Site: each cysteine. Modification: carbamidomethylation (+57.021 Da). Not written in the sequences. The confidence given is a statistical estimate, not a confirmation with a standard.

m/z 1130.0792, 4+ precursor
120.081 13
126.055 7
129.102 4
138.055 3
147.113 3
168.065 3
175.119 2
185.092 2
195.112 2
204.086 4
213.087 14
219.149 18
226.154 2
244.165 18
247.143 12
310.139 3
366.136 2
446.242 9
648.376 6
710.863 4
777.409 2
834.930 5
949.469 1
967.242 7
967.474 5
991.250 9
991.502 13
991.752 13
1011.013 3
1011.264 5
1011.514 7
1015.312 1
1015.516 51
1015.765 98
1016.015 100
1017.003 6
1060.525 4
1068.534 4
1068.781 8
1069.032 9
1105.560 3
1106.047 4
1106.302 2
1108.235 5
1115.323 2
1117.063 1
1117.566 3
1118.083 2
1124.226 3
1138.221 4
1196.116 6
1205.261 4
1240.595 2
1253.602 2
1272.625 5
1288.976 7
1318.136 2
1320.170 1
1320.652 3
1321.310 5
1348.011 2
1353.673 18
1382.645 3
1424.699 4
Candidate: VFPDPPPSIRPPPVEKEEDGTLTIEQLDSLRDQFLDMAPK
ID confidence: 0.90
Modifications: none
Elemental formula: C202H318N50O65S
Calculated monoisotopic mass: 4516.2836 Da
Matched intensity: 29%
Protein match: Sperm flagellar protein 2 (SPEF2, Q9C093)
Organism: Homo sapiens
Neutral mass: 4516.288 Da
Assignments:
147.113 y1 +K
244.165 y2 +P
446.242 y4 +MA
949.469 y8
710.863 y12(2+)
1060.525 y18(2+)
1117.063 y19(2+) +L
1196.116 y21(2+) +GT
1253.602 y22(2+) +D
1318.136 y23(2+) +E
1382.645 y24(2+) +E
1105.560 y29(3+)
1288.976 y34(3+)
1321.310 y35(3+) +P
1353.673 y36(3+) +P
1068.534 y38(4+) +PD
247.143 b2 +VF
129.102 y1-H2O
226.154 y2-H2O
219.149 a2
310.139 internal PDP
648.376 internal PPPSIR
120.081 imm(F)
1068.781 y38(4+) 13C
1069.032 y38(4+) 13C2
1117.566 y19(2+) 13C

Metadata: Source species: Homo sapiens. Conditions of this sample: material: ejaculated spermatozoa. The protein sample was treated with trypsin for digestion. MS/MS fragmentation: HCD.